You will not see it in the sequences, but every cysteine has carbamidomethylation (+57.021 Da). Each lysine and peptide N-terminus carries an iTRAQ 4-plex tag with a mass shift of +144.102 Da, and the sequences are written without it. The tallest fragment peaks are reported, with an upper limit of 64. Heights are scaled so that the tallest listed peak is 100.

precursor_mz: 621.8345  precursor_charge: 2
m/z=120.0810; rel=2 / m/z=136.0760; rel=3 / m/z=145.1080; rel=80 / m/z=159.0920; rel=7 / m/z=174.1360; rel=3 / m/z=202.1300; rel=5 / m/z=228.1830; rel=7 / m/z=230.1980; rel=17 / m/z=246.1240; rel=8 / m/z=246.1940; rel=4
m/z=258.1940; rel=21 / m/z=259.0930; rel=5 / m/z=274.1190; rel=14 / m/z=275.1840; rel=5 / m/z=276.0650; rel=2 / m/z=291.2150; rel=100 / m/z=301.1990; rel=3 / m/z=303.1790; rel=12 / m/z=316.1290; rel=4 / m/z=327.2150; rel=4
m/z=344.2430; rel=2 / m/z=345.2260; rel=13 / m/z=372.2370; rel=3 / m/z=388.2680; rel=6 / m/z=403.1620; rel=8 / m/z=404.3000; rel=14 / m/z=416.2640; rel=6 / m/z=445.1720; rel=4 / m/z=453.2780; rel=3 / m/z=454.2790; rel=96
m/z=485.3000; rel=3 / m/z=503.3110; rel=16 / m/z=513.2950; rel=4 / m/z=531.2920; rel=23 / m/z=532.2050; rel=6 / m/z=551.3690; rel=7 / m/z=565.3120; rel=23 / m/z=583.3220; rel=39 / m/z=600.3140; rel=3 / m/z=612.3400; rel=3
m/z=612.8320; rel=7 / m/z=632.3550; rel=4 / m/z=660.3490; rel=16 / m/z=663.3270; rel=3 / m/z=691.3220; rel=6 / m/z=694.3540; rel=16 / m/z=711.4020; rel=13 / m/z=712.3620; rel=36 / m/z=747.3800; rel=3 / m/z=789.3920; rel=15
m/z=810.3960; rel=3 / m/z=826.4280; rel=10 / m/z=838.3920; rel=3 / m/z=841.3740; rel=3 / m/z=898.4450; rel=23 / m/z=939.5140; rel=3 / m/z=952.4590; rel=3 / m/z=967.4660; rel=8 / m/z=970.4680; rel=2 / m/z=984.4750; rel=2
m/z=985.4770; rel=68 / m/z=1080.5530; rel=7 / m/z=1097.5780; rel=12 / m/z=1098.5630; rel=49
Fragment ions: 291.2150 -> y1 | 454.2790 -> y2 | 145.1080 -> cleaved tag | 985.4770 -> y6 | 583.3220 -> y3 | 712.3620 -> y4 | 898.4450 -> y5 | 565.3120 -> y3-H2O | 258.1940 -> b1 | 230.1980 -> a1 | 694.3540 -> y4-H2O | 660.3490 -> b4 | 503.3110 -> a3 | 789.3920 -> b5 | 274.1190 -> int. SW | 345.2260 -> b2 | 246.1240 -> int. SW-CO | 967.4660 -> y6-H2O | 403.1620 -> int. SWE | 612.8320 -> prec-H2O++ | 159.0920 -> Imm-W | 532.2050 -> int. SWEE | 259.0930 -> int. EE | 513.2950 -> b3-H2O | 327.2150 -> b2-H2O | 316.1290 -> int. WE | 445.1720 -> int. WEE | 632.3550 -> a4 | 952.4590 -> b6 | 136.0760 -> Imm-Y
ID: ISWEEYK
Estimated probability: 99%
Also possible: none
Theoretical neutral mass: 1241.6536 Da; Precursor error: +0.7 ppm; Share of listed intensity explained: 74%; Bond coverage: 6 of 6; Organism: Mus musculus

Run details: In terms of species, the sample is from Mus musculus. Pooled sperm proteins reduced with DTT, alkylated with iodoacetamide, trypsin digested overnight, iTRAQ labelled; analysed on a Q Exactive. Conditions of this sample: material: sperm; itraq mix: Cmtm4 knockout and wild type. Peptides were generated by digestion with trypsin. Mass spectrometer: Q Exactive.